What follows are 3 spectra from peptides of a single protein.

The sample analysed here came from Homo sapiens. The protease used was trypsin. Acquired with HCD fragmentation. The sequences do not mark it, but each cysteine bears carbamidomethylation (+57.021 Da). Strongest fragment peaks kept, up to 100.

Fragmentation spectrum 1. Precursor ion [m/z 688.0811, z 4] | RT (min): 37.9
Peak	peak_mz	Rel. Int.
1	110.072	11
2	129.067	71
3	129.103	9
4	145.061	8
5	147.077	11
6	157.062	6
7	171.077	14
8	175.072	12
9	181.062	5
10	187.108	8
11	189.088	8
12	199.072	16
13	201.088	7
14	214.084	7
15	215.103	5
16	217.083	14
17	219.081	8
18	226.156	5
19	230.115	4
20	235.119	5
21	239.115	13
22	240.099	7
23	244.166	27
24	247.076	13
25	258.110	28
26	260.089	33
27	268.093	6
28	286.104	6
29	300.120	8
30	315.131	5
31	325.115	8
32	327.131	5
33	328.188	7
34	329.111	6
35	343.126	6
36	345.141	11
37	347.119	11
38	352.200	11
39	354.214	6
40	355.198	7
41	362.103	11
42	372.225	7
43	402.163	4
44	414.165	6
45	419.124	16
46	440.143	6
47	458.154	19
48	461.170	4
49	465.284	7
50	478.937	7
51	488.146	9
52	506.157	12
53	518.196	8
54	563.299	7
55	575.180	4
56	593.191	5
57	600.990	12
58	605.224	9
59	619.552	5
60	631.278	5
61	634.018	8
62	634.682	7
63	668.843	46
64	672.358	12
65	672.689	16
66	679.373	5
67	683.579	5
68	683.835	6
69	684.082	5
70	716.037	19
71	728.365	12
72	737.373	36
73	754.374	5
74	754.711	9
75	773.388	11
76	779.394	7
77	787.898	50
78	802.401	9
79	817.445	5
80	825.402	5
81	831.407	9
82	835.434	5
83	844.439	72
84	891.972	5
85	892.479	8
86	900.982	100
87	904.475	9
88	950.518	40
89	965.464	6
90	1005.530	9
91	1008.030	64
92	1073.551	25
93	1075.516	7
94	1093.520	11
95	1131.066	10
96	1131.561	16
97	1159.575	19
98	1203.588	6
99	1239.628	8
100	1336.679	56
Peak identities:
| m/z | ion |
|---|---|
| 244.166 | y2 +PK |
| 372.225 | y3 +Q |
| 817.445 | y7 |
| 904.475 | y8 +S |
| 1005.530 | y9 +T |
| 1239.628 | y11 +SF |
| 1336.679 | y12 +P |
| 668.843 | y12^2+ |
| 737.373 | y13^2+ +H |
| 787.898 | y14^2+ +T |
| 844.439 | y15^2+ +L |
| 563.299 | y15^3+ |
| 900.982 | y16^2+ +L |
| 600.990 | y16^3+ |
| 950.518 | y17^2+ +V |
| 634.018 | y17^3+ |
| 1008.030 | y18^2+ +D |
| 672.358 | y18^3+ |
| 1073.551 | y19^2+ +M |
| 716.037 | y19^3+ |
| 1131.066 | y20^2+ +D |
| 754.374 | y20^3+ |
| 1159.575 | y21^2+ +G |
| 773.388 | y21^3+ |
| 802.401 | y22^3+ +S |
| 831.407 | y23^3+ +S |
| 129.067 | b2 +GA |
| 258.110 | b3 +E |
| 345.141 | b4 +S |
| 129.103 | y1-18 |
| 226.156 | y2-18 |
| 354.214 | y3-18 |
| 355.198 | y3-17 |
| 728.365 | y13-18^2+ |
| 835.434 | y15-18^2+ |
| 891.972 | y16-18^2+ |
| 240.099 | b3-18 |
| 327.131 | b4-18 |
| 414.165 | b5-18 |
| 230.115 | a3 |
| 683.579 | p-18^4+ |
| 145.061 | internal SG |
| 147.077 | internal SS-28 |
| 157.062 | internal SS-18 |
| 171.077 | internal TS-18 |
| 175.072 | internal SS |
| 187.108 | internal DV-28 |
| 189.088 | internal TS |
| 199.072 | internal ES-18 |
| 201.088 | internal AE |
| 215.103 | internal DV |
| 217.083 | internal ES |
| 219.081 | internal DM-28 |
| 235.119 | internal HP |
| 239.115 | internal TH |
| 247.076 | internal DM |
| 260.089 | internal SGD |
| 328.188 | internal DVL |
| 347.119 | internal SSGD |
| 352.200 | internal LTH |
| 362.103 | internal DMD |
| 419.124 | internal GDMD |
| 461.170 | internal DMDV |
| 465.284 | internal LLTH |
| 110.072 | imm. H |
| 672.689 | y18^3+ 13C |
| 683.835 | p-18^4+ 13C |
| 684.082 | p-18^4+ 13C2 |
| 754.711 | y20^3+ 13C |
| 892.479 | y16-18^2+ 13C |
| 1131.561 | y20^2+ 13C |
Peptide: GAESSGDMDVLLTHPSFTSESTKQPK
Certainty: 0.99

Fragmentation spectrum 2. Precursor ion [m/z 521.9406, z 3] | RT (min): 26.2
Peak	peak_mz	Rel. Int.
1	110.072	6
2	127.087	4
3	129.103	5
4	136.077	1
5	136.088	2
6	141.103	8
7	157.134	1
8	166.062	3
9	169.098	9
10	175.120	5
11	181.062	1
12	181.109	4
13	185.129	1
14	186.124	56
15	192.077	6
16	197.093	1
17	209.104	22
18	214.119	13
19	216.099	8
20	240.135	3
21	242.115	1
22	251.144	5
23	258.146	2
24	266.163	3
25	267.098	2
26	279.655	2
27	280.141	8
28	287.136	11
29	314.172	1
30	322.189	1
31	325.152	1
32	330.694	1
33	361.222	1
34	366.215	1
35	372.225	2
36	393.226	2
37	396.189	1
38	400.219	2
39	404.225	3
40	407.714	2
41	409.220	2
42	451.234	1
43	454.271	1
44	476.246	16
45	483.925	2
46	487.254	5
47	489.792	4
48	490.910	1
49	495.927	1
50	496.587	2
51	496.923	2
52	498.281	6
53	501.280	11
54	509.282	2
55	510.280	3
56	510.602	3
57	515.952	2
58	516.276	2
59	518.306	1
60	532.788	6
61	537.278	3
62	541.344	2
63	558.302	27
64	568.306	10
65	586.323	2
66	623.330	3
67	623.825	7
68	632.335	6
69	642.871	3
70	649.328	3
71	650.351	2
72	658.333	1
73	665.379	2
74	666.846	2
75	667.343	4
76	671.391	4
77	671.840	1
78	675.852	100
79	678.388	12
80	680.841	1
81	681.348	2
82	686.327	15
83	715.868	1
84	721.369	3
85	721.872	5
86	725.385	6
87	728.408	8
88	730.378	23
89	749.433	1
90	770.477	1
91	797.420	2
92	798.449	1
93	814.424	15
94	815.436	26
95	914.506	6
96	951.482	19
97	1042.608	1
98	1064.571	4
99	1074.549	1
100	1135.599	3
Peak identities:
| m/z | ion |
|---|---|
| 175.120 | y1 +R |
| 409.220 | y3 +AY |
| 686.327 | y5 +YN |
| 814.424 | y6 +K |
| 407.714 | y6^2+ |
| 951.482 | y7 +H |
| 476.246 | y7^2+ |
| 1064.571 | y8 +I |
| 532.788 | y8^2+ |
| 1135.599 | y9 +A |
| 568.306 | y9^2+ |
| 632.335 | y10^2+ +Q |
| 675.852 | y11^2+ +S |
| 725.385 | y12^2+ +V |
| 483.925 | y12^3+ |
| 214.119 | b2 +NV |
| 623.825 | y10-17^2+ |
| 666.846 | y11-18^2+ |
| 667.343 | y11-17^2+ |
| 197.093 | b2-17 |
| 186.124 | a2 |
| 157.134 | internal AI-28 |
| 185.129 | internal AI |
| 216.099 | internal SQ |
| 266.163 | internal HK |
| 287.136 | internal SQA |
| 322.189 | internal AIH |
| 400.219 | internal SQAI |
| 110.072 | imm. H |
| 136.077 | imm. Y |
Peptide: NVSQAIHKYNAYR
Certainty: 0.99

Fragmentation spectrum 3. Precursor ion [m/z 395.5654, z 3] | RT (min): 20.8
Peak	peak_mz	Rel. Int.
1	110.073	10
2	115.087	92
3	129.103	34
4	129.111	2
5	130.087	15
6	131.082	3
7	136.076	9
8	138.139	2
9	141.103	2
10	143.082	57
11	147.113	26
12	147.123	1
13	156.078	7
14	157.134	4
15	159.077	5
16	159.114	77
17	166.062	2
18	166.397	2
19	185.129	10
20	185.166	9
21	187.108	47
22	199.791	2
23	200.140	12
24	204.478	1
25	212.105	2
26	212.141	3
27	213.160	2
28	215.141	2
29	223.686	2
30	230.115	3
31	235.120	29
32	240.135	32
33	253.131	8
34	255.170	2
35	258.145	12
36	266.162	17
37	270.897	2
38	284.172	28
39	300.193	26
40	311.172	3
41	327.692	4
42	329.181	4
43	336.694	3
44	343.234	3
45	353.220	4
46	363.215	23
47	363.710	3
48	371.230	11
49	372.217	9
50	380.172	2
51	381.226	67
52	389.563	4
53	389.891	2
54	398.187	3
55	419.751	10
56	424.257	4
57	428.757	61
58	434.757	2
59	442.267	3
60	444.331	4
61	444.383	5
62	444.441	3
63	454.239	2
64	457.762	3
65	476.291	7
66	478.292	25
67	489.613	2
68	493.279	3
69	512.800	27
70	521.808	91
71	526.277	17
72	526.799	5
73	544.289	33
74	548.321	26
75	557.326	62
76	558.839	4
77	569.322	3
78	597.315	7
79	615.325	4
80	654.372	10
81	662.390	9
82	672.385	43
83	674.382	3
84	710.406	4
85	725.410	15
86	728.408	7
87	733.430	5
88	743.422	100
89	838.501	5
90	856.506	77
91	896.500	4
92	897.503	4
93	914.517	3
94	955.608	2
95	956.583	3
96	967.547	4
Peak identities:
| m/z | ion |
|---|---|
| 147.113 | y1 +K |
| 284.172 | y2 +H |
| 381.226 | y3 +P |
| 544.289 | y4 +Y |
| 672.385 | y5 +K |
| 336.694 | y5^2+ |
| 743.422 | y6 +A |
| 372.217 | y6^2+ |
| 856.506 | y7 +I |
| 428.757 | y7^2+ |
| 478.292 | y8^2+ +V |
| 521.808 | y9^2+ +S |
| 557.326 | y10^2+ +A |
| 143.082 | b2 +AA |
| 230.115 | b3 +S |
| 329.181 | b4 +V |
| 442.267 | b5 +I |
| 129.103 | y1-18 |
| 130.087 | y1-17 |
| 266.162 | y2-18 |
| 363.215 | y3-18 |
| 526.277 | y4-18 |
| 512.800 | y9-18^2+ |
| 548.321 | y10-18^2+ |
| 212.105 | b3-18 |
| 311.172 | b4-18 |
| 424.257 | b5-18 |
| 115.087 | a2 |
| 389.563 | p-18^3+ |
| 389.891 | p-17^3+ |
| 131.082 | internal AS-28 |
| 157.134 | internal IA-28 |
| 159.077 | internal AS |
| 159.114 | internal SV-28 |
| 185.129 | internal IA |
| 185.166 | internal VI-28 |
| 187.108 | internal SV |
| 200.140 | internal AK |
| 213.160 | internal VI |
| 235.120 | internal PH |
| 240.135 | internal ASV-18 |
| 258.145 | internal ASV |
| 300.193 | internal SVI |
| 371.230 | internal ASVI |
| 398.187 | internal YPH |
| 476.291 | internal IAKY |
| 110.073 | imm. H |
| 136.076 | imm. Y |
Peptide: AASVIAKYPHK
Certainty: 0.99

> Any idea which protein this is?
DNA polymerase beta (POLB, P06746).

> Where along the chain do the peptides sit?
NVSQAIHKYNAYR (28-40), AASVIAKYPHK (42-52), GAESSGDMDVLLTHPSFTSESTKQPK (184-209).

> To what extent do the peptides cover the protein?
Out of 335 residues, 50; that is 15%.